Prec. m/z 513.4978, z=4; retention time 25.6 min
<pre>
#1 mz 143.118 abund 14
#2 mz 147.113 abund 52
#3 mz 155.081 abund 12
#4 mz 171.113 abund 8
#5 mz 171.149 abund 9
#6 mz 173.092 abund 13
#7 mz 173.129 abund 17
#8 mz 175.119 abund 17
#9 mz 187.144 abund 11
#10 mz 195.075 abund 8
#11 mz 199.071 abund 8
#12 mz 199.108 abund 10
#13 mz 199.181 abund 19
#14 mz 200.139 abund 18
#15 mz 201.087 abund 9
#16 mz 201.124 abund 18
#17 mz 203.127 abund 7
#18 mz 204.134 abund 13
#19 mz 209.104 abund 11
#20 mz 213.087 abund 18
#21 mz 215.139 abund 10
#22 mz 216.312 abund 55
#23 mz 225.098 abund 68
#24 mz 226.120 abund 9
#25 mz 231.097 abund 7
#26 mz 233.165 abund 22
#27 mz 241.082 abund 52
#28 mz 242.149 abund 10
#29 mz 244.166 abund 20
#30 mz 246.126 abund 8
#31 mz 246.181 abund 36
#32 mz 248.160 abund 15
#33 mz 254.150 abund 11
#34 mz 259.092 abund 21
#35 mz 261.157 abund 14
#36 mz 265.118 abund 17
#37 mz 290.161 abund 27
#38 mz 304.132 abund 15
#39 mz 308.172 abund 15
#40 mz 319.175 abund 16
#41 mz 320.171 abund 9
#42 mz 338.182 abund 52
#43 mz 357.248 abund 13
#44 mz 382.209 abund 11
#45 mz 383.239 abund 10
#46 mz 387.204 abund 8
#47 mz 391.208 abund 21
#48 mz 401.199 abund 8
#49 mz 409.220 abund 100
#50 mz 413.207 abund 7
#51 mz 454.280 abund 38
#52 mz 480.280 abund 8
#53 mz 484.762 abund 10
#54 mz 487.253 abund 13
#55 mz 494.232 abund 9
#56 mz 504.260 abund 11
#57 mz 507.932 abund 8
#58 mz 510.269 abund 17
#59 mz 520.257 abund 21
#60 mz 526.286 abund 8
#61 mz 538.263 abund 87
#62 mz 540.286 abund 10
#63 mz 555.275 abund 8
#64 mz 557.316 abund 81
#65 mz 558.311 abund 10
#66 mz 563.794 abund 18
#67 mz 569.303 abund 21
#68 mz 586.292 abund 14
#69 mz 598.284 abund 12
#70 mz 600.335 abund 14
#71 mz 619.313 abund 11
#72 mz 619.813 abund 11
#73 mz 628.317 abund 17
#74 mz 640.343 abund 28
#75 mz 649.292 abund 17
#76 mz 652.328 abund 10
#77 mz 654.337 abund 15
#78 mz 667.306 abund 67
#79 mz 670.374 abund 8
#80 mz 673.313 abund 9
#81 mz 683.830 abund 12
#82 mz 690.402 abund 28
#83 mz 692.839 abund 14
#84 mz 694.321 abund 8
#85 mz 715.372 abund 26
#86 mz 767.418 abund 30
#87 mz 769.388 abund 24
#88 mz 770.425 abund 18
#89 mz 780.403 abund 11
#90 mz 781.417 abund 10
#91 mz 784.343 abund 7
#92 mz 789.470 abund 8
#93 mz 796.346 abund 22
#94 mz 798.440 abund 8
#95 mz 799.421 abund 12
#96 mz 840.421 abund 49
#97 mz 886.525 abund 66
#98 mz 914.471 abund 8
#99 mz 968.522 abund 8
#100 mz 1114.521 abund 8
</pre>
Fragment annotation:
m/z 147.113: y1
m/z 246.181: y2
m/z 383.239: y3
m/z 454.280: y4
m/z 569.303: y5
m/z 640.343: y6
m/z 769.388: y7
m/z 840.421: y8
m/z 968.522: y9
m/z 484.762: y9^2+
m/z 563.794: y11^2+
m/z 628.317: y12^2+
m/z 692.839: y13^2+
m/z 225.098: b2
m/z 338.182: b3
m/z 409.220: b4
m/z 538.263: b5
m/z 667.306: b6
m/z 796.346: b7
m/z 555.275: y11-NH3^2+
m/z 619.313: y12-H2O^2+
m/z 619.813: y12-NH3^2+
m/z 683.830: y13-H2O^2+
m/z 320.171: b3-H2O
m/z 391.208: b4-H2O
m/z 520.257: b5-H2O
m/z 649.292: b6-H2O
m/z 510.269: a5
m/z 173.092: internal-AE-CO
m/z 173.129: internal-SL-CO
m/z 200.139: internal-AK
m/z 201.087: internal-AE
m/z 201.124: internal-SL
m/z 209.104: internal-AH
m/z 231.097: internal-EE-CO
m/z 241.082: internal-EE-H2O
m/z 259.092: internal-EE
m/z 308.172: internal-AHV
Peptide call: HSLAEEEESAKAEADAHVK
Confidence: firm, 99%
Mods: none | Mass error: +0.9 ppm | Share of listed intensity explained: 52% | From protein: Microtubule associated protein 1B (MAP1B, A0A3Q1MTY6) | Protein positions: 966-984 | Organism: Bos taurus | Precursor neutral mass: 2049.962 Da | Residues whose order the peaks leave open: H1-S2, S9-A10

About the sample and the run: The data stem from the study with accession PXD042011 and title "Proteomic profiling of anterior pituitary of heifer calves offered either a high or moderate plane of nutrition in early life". Sample: Bos taurus. Recorded for this sample: material: anterior pituitary; time: 21 weeks of age. Digest: trypsin. MS instrument: Q Exactive HF | fragmentation: HCD.